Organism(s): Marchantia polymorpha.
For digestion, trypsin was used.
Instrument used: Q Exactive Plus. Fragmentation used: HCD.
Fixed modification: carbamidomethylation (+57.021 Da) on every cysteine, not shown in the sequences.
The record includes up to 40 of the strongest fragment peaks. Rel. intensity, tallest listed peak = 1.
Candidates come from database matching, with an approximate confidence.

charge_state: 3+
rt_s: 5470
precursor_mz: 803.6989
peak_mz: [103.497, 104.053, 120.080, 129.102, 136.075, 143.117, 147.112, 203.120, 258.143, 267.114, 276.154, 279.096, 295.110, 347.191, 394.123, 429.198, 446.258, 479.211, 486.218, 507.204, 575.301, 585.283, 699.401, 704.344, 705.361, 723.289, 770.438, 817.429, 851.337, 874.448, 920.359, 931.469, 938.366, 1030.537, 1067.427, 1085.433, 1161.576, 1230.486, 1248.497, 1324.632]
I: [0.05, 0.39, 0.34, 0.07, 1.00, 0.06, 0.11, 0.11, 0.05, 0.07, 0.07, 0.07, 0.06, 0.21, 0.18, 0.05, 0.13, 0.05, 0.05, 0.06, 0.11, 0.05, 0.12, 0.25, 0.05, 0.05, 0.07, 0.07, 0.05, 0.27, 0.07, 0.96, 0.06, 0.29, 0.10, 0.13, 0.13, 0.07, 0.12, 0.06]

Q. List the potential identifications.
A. YDDLSEQSFYMVGGIEEVAEK
Probability correct: 99%

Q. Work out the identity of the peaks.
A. 104.053: M immonium, 120.080: F immonium, 129.102: y1-H2O+, 136.075: Y immonium, 147.112: y1+, 258.143: y2-H2O+, 267.114: internal YM-CO, 276.154: y2+, 279.096: b2+, 295.110: internal YM, 347.191: y3+, 394.123: b3+, 429.198: internal GIEE, 446.258: y4+, 479.211: a4+, 507.204: b4+, 575.301: y5+, 704.344: y6+, 817.429: y7+, 851.337: b7+, 874.448: y8+, 920.359: b8-H2O+, 931.469: y9+, 938.366: b8+, 1030.537: y10+, 1067.427: b9-H2O+, 1085.433: b9+, 1161.576: y11+, 1230.486: b10-H2O+, 1248.497: b10+, 1324.632: y12+

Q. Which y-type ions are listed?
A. y1, y2, y3, y4, y5, y6, y7, y8, y9, y10, y11 and y12.